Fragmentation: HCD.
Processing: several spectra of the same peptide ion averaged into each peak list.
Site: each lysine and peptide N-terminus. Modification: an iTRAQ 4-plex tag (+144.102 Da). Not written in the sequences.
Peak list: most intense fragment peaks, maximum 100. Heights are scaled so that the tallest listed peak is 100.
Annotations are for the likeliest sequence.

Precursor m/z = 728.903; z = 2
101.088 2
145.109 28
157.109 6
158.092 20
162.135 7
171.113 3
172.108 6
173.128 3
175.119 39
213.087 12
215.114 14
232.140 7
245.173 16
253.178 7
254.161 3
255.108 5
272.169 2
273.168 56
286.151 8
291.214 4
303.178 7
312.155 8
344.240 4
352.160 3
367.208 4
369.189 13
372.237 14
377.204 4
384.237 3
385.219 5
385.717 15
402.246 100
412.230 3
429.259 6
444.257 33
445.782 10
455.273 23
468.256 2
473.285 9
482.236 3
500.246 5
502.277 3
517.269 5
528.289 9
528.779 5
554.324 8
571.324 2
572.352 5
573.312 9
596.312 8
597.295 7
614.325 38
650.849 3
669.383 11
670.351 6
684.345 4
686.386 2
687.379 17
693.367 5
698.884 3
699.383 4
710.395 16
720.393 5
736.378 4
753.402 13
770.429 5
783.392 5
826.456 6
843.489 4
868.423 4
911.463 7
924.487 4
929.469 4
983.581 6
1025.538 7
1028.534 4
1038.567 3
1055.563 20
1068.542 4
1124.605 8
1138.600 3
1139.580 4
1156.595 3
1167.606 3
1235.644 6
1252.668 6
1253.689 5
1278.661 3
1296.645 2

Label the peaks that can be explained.
* 175.119 = y1 +R
* 232.140 = y2 +G
* 303.178 = y3 +A
* 402.246 = y4 +V
* 517.269 = y5 +D
* 614.325 = y6 +P
* 770.429 = y7 +R
* 385.717 = y7++
* 273.168 = b1 +Q
* 372.237 = b2 +V
* 473.285 = b3 +T
* 572.352 = b4 +V
* 687.379 = b5 +D
* 843.489 = b6 +R
* 1055.563 = b8 +PD
* 528.289 = b8++
* 157.109 = y1-H2O
* 158.092 = y1-NH3
* 215.114 = y2-NH3
* 286.151 = y3-NH3
* 384.237 = y4-H2O
* 385.219 = y4-NH3
* 500.246 = y5-NH3
* 596.312 = y6-H2O
* 597.295 = y6-NH3
* 753.402 = y7-NH3
* 377.204 = y7-NH3++
* 868.423 = y8-NH3
* 1068.542 = y10-NH3
* 1167.606 = y11-NH3
* 455.273 = b3-H2O
* 670.351 = b5-NH3
* 826.456 = b6-NH3
* 245.173 = a1
* 344.240 = a2
* 720.393 = precursor-NH3++
* 171.113 = internal VA
* 213.087 = internal PD
* 254.161 = internal RP
* 312.155 = internal PDV
* 369.189 = internal DRP
* 468.256 = internal VDRP
* 145.109 = intact tag

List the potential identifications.
QVTVDRPDVAGR
How sure: 99%
Competing matches: -

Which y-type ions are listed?
y1, y2, y3, y4, y5, y6 and y7.

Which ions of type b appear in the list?
b1, b2, b3, b4, b5, b6 and b8.

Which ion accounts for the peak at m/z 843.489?
The annotation at m/z 843.489 is b6, which stands for the first 6 residues (QVTVDR), charge 1+.

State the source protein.
ATP-dependent zinc metalloprotease FTSH 5, chloroplastic (FTSH5, Q9FH02), residues 414 to 425; the same sequence is also encoded elsewhere (other genes: 1).